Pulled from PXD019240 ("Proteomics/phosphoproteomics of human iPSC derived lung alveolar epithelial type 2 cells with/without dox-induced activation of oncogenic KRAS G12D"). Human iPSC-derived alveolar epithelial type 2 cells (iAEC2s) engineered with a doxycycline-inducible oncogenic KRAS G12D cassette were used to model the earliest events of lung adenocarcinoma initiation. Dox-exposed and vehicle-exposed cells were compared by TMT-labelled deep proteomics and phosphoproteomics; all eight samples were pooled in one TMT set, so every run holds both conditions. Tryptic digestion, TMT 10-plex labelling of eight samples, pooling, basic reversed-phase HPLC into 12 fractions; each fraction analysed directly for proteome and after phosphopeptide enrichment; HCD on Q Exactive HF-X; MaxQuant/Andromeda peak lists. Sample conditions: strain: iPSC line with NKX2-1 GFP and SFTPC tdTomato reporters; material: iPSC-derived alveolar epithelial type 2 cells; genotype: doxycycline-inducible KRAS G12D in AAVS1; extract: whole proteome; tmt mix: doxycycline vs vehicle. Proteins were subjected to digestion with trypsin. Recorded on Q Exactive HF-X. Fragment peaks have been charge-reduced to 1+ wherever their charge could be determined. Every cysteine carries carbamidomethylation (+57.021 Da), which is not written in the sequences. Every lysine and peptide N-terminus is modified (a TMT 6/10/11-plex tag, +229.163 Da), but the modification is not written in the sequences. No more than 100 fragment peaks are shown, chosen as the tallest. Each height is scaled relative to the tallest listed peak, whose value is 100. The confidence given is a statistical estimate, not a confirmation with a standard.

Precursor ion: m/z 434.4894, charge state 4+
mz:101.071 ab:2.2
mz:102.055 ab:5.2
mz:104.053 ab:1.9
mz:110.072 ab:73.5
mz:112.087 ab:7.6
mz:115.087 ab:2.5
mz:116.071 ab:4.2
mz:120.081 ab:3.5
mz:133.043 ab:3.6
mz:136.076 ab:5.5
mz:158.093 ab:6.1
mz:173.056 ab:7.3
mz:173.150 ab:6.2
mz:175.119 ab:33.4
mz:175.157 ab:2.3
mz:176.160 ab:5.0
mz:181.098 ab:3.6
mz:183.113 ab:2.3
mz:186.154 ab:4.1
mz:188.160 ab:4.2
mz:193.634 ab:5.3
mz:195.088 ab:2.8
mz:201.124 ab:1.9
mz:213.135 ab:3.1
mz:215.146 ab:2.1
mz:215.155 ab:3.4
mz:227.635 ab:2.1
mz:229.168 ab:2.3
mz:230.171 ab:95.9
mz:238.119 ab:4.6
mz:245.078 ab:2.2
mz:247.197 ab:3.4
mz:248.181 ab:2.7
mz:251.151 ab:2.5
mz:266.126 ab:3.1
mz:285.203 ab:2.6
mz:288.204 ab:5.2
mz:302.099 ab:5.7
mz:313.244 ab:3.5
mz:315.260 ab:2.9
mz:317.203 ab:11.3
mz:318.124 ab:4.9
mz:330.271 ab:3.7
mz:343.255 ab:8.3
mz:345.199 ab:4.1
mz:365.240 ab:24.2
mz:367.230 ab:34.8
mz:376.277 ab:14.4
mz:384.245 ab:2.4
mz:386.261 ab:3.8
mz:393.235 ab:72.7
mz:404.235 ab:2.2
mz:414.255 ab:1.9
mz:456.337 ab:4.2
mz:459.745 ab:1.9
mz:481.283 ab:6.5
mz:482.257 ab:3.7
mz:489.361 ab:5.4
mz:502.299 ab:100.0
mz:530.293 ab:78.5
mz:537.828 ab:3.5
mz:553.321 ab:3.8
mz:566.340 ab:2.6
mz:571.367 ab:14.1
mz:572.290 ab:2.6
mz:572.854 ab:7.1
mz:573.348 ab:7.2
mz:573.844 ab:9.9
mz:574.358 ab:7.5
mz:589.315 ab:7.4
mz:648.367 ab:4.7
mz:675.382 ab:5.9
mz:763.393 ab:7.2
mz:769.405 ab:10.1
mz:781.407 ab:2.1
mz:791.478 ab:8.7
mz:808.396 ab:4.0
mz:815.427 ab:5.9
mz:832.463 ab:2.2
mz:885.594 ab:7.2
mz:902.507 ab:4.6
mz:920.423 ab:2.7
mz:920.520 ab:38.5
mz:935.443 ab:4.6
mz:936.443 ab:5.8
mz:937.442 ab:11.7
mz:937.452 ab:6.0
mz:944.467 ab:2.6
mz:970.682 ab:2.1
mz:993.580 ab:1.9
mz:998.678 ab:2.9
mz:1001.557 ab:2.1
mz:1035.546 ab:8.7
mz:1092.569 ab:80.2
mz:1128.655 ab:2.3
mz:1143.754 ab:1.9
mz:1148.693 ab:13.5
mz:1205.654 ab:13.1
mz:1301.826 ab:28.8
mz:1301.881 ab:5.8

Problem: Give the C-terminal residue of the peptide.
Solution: Residue: arginine (R).

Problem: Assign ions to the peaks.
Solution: 175.119 = y1 +R, 791.478 = y4 +VKC, 920.520 = y5 +E, 1035.546 = y6 +D, 1092.569 = y7 +G, 1205.654 = y8 +I, 393.235 = b1 +Y, 530.293 = b2 +H, 815.427 = b5 +IGD, 944.467 = b6 +E, 158.093 = y1-NH3, 318.124 = y2-NH3, 675.382 = y3-NH3, 902.507 = y5-H2O, 365.240 = a1, 502.299 = a2, 173.056 = internal-GD, 245.078 = internal-DE, 251.151 = internal-HI, 302.099 = internal-GDE, 102.055 = imm E, 110.072 = imm H, 112.087 = imm R-NH3, 133.043 = imm C(cam), 136.076 = imm Y, 230.171 = intact tag

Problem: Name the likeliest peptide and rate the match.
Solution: YHIGDEVKCR (secure, 99%)

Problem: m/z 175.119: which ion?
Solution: The signal at m/z 175.119 is annotated y1: the last residue (R), charge 1+.

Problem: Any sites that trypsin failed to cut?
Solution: Missed sites: 1, after K8.

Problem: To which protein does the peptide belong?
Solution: Protein RRP5 homolog (PDCD11, Q14690), residues 497 to 506.

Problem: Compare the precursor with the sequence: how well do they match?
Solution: Calc. m/z 434.4895, error -0.2 ppm.